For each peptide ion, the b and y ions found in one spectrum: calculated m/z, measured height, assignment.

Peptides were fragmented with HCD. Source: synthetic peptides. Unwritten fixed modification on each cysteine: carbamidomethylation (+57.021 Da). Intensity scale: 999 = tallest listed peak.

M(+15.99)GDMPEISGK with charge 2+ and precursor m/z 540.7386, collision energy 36
147.113 307 y1+
204.134 257 y2+
205.064 464 b2+
291.166 665 y3+
315.676 121 y6++
320.091 588 b3+
404.250 358 y4+
451.132 75 b4+
533.293 82 y5+
630.346 999 y6+
761.386 281 y7+
876.413 103 y8+
933.435 108 y9+

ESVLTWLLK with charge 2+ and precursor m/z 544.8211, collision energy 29
147.113 234 y1+
217.082 63 b2+
260.197 201 y2+
373.281 170 y3+
387.250 55 y6++
559.360 362 y4+
660.408 999 y5+
773.492 856 y6+
872.560 296 y7+

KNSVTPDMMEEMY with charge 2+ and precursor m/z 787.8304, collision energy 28
182.081 999 y1+
243.145 58 b2+
313.122 697 y2+
429.246 350 b4+
502.731 82 b9++
530.293 822 b5+
567.252 317 b10++
631.773 379 b11++
742.373 201 b7+
873.413 488 b8+
1004.454 530 b9+
1045.368 325 y8+
1133.497 434 b10+
1146.415 159 y9+
1262.539 825 b11+
1393.580 118 b12+

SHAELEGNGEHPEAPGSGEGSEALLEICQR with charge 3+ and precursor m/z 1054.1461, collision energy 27
175.119 70 y1+
225.098 999 b2+
296.135 371 b3+
303.178 26 y2+
425.178 317 b4+
463.208 160 y3+
538.262 274 b5+
576.292 210 y4+
581.250 121 b11++
667.305 263 b6+
694.297 168 b13++
705.335 306 y5+
724.326 34 b7+
729.816 401 b14++
806.853 63 b16++
818.419 316 y6+
838.369 46 b8+
850.369 72 b17++
851.907 831 y16++
878.880 37 b18++
887.425 164 y17++
931.503 193 y7+
943.401 178 b19++
971.912 60 b20++
1000.473 595 y19++
1002.540 231 y8+
1015.428 79 b21++
1024.433 157 b10+
1069.003 139 y20++
1079.949 133 b22++
1115.468 284 b23++
1131.583 83 y9+
1133.524 99 y21++
1161.492 359 b11+
1162.035 80 y22++
1172.010 231 b24++
1218.615 50 y10+
1219.056 43 y23++
1228.552 125 b25++
1247.567 356 y24++
1275.636 182 y11+
1293.073 131 b26++
1312.088 208 y25++
1349.615 77 b27++
1368.630 257 y26++
1387.587 118 b13+
1404.679 53 y12+
1433.151 241 y27++
1458.624 277 b14+
1461.700 112 y13+
1468.670 682 y28++
1548.732 31 y14+
1605.754 55 y15+
1702.807 212 y16+
1773.844 48 y17+
1999.939 82 y19+

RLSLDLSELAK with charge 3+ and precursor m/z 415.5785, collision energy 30
147.113 271 y1+
218.150 204 y2+
270.192 86 b2+
331.234 172 y3+
357.224 324 b3+
460.277 123 y4+
470.309 313 b4+
547.309 536 y5+
585.336 999 b5+
660.393 181 y6+
698.420 99 b6+
775.420 110 y7+

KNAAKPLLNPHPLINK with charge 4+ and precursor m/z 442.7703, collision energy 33
131.081 105 y2++
147.113 609 y1+
243.145 70 b2+
244.166 135 y4++
261.156 357 y2+
292.692 553 y5++
305.687 82 b6++
314.182 97 b3+
361.221 162 y6++
374.240 242 y3+
385.219 269 b4+
409.748 235 y7++
419.256 238 y11+++
475.793 150 b9++
487.324 180 y4+
513.314 231 b5+
523.311 169 y9++
524.319 119 b10++
547.326 134 y15+++
579.853 125 y10++
584.377 999 y5+
592.849 151 b11++
628.380 337 y11++
641.375 86 b12++
818.488 261 y7+
1045.615 120 y9+

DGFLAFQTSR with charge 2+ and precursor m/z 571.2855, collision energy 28
173.056 26 b2+
175.119 18 y1+
262.151 41 y2+
319.666 21 y5++
320.124 584 b3+
355.185 4 y6++
363.199 84 y3+
411.727 43 y7++
433.208 126 b4+
485.261 31 y8++
491.257 184 y4+
504.245 84 b5+
638.326 673 y5+
651.314 16 b6+
709.363 999 y6+
779.372 3 b7+
822.447 483 y7+
969.515 11 y8+

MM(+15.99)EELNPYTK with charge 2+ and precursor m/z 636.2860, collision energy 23
147.113 48 y1+
248.160 89 y2+
279.083 380 b2+
408.126 127 b3+
411.224 18 y3+
508.277 359 y4+
537.168 124 b4+
570.766 389 y9++
622.320 209 y5+
650.252 61 b5+
735.404 198 y6+
764.295 153 b6+
864.446 206 y7+
993.489 999 y8+
1024.411 30 b8+
1125.459 36 b9+
1140.524 120 y9+

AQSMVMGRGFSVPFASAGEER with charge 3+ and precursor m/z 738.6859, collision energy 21
200.103 152 b2+
287.135 44 b3+
482.230 999 y9++
490.226 78 y4+
531.764 64 y10++
561.263 51 y5+
576.768 105 b11++
626.302 123 b12++
648.295 159 y6+
674.829 53 b13++
719.332 111 y7+
783.881 64 b15++
783.887 64 y15++
849.407 128 y16++
866.400 65 y8+
898.941 94 y17++
963.453 633 y9+
964.461 331 y18++
1007.977 325 y19++
1152.529 60 b11+
1251.597 290 b12+